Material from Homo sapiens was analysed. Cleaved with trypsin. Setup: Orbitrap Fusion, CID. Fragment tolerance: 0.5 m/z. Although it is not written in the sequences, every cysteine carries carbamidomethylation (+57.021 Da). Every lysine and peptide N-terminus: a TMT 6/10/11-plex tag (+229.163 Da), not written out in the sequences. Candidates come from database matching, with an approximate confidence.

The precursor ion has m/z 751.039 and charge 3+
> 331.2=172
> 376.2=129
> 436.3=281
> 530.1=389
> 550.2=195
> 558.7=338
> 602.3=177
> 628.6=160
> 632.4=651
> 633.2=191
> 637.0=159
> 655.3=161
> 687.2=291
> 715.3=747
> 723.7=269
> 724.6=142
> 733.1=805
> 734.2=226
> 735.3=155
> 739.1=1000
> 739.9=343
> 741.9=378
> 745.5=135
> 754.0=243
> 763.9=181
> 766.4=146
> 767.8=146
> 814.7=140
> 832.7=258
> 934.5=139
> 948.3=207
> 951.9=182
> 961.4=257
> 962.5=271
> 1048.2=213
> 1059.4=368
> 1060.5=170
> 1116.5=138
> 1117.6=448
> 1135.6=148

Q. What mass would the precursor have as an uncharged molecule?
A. 2250.095 Da, where the mass equals 3 times (m/z − 1.00728).

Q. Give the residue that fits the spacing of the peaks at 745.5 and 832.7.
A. The interval measures 87.2 and matches serine (S), residue mass 87.0.

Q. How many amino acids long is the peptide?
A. 20 amino acid residues.

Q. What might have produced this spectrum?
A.
#1 TTTVLSESSGPSNTSHSSSR: very high

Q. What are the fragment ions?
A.
* 436.3 = y4
* 962.5 = y9
* 1059.4 = y10
* 530.1 = y10++
* 1116.5 = y11
* 558.7 = y11++
* 602.3 = y12++
* 754.0 = y15++
* 331.2 = b1
* 632.4 = b4
* 745.5 = b5
* 832.7 = b6
* 1135.6 = b9
* 1117.6 = b9-H2O
* 951.9 = b17++ or y19-H2O++
* 961.4 = b7 or y19++
* 633.2 = b4 iso1
* 1060.5 = y10 iso1